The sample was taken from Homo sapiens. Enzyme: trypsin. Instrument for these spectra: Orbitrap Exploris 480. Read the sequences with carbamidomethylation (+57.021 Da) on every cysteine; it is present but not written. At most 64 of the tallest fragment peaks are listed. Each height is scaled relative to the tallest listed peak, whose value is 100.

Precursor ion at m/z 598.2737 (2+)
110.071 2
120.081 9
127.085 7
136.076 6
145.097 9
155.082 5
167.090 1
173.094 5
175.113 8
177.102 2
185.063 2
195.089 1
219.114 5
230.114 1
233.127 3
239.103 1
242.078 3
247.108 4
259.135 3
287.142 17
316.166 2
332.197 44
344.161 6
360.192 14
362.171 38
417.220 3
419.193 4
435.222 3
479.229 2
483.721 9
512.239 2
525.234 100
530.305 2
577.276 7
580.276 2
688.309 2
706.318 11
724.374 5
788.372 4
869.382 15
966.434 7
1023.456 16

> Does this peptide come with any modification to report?
None to report.

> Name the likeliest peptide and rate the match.
1. TAGPYECEIR [almost certain]

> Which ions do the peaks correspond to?
mz,ion
577.276,y4
706.318,y5
869.382,y6
966.434,y7
483.721,y7(2+)
1023.456,y8
173.094,b2
230.114,b3
688.309,y5-18
155.082,b2-18
145.097,a2
136.076,immonium Y

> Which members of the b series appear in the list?
b2 and b3.

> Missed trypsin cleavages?
The peptide contains none.

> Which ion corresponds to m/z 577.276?
m/z 577.276 is y4: the last 4 residues (CEIR), charge 1+.